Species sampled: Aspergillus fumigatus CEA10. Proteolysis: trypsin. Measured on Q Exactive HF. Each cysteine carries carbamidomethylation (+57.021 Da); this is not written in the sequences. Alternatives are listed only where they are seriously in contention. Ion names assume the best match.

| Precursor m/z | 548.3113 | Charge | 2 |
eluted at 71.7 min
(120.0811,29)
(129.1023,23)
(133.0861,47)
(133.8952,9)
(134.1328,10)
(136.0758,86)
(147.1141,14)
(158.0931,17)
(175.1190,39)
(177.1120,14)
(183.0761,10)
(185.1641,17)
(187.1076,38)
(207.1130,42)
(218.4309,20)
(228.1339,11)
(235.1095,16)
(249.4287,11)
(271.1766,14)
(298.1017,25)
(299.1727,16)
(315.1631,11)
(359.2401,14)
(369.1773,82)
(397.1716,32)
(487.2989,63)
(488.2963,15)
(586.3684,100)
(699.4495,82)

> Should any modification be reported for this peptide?
Yes, the peptide has cyclisation to pyroglutamate on the N-terminus.

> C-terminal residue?
R, that is, arginine.

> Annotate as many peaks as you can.
y1: 175.1190
y3: 359.2401
y4: 487.2989
y5: 586.3684
y6: 699.4495
b2: 183.0761
b3: 298.1017
b4: 397.1716
y1-NH3: 158.0931
y2-NH3: 271.1766
a4: 369.1773
internal-VQ: 228.1339
internal-VQA: 299.1727

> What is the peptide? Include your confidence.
{"[Gln->pyro-Glu]-QADVIVQAIR": "near certain"}

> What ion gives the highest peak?
For m/z 586.3684, the assignment is y5: the last 5 residues (VQAIR), charge 1+.

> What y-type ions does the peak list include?
y1, y3, y4, y5 and y6.

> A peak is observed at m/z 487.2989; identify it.
Peak m/z 487.2989 -> y4: the last 4 residues (QAIR), charge 1+.

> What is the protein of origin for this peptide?
adenosine deaminase (KXV57_002477, A0A8H4MN89), residues 66 to 75.